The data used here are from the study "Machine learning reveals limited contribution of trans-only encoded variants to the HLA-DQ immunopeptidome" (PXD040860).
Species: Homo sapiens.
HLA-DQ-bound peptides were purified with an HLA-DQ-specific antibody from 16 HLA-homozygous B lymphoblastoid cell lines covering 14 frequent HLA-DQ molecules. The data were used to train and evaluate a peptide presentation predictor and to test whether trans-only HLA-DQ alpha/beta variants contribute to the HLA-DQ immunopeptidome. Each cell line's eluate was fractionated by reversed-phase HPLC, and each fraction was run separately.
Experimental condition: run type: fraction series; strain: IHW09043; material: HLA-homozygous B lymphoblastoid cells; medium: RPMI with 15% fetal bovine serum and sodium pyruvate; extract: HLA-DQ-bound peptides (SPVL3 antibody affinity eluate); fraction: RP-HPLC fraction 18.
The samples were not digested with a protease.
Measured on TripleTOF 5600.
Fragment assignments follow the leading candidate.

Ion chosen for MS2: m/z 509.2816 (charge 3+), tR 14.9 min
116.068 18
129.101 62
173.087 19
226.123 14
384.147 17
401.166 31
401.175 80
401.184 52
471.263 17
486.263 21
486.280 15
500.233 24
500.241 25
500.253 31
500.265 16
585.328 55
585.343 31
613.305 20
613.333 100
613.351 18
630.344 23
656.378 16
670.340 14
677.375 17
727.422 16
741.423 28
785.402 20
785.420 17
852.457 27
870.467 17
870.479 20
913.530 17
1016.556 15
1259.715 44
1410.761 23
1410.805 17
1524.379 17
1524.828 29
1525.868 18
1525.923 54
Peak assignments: b3-17 at 384.147; b3 at 401.175; b8^2+ at 471.263; y5 at 486.263; b4 at 500.241; y6 at 585.328; b5 at 613.333; y7 at 656.378; b12^2+ at 677.375; b6 at 741.423; y8 at 785.420; b7-18 at 852.457; b7 at 870.467; b13 at 1410.761
Assignment: REDVLKEAVANKGP [almost certain]
PTMs: none | Chemical formula: C65H112N20O22 | Theoretical neutral mass: 1524.8260 Da | Bonds covered: 9 of 13 | Source protein: Cathepsin S (CTSS, P25774) | Organism: Homo sapiens | Residues whose order the peaks leave open: R1-D3, A10-K12